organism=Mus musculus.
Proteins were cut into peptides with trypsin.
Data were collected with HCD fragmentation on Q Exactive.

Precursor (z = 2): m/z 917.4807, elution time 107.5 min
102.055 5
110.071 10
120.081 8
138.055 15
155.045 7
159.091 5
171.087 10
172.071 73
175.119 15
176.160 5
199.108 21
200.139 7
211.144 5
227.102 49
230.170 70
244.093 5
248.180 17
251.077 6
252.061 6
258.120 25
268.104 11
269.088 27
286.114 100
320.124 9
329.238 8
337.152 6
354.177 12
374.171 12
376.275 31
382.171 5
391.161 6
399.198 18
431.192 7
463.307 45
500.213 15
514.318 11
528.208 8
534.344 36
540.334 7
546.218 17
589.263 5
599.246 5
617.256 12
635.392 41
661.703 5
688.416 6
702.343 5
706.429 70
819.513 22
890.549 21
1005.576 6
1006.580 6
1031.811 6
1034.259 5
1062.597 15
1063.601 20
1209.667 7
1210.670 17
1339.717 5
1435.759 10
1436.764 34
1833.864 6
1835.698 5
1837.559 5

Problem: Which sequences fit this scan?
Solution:
1. NGNLPEFGDAIATASK[TMT6plex] (secure)

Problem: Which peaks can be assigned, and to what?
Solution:
* 376.275 = y1
* 463.307 = y2
* 534.344 = y3
* 635.392 = y4
* 706.429 = y5
* 819.513 = y6
* 890.549 = y7
* 1005.576 = y8
* 1062.597 = y9
* 1209.667 = y10
* 1435.759 = y12
* 172.071 = b2
* 286.114 = b3
* 399.198 = b4
* 688.416 = y5-H2O
* 155.045 = b2-NH3
* 268.104 = b3-H2O
* 269.088 = b3-NH3
* 382.171 = b4-NH3
* 258.120 = a3
* 199.108 = internal PE-CO
* 211.144 = internal LP
* 227.102 = internal PE
* 244.093 = internal GDA
* 320.124 = internal FGD
* 374.171 = internal PEF
* 391.161 = internal FGDA
* 431.192 = internal PEFG
* 546.218 = internal PEFGD
* 617.256 = internal PEFGDA
* 102.055 = Imm-E
* 120.081 = Imm-F
* 230.170 = cleaved tag
* 1006.580 = y8 isotope

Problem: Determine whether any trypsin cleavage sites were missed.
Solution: Missed cleavages: none.

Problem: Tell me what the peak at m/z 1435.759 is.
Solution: The peak at m/z 1435.759 comes from y12, that is, the last 12 residues (PEFGDAIATASK), charge 1+.

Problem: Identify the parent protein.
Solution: Talin-1 (Tln1, P26039), residues 1416 to 1431.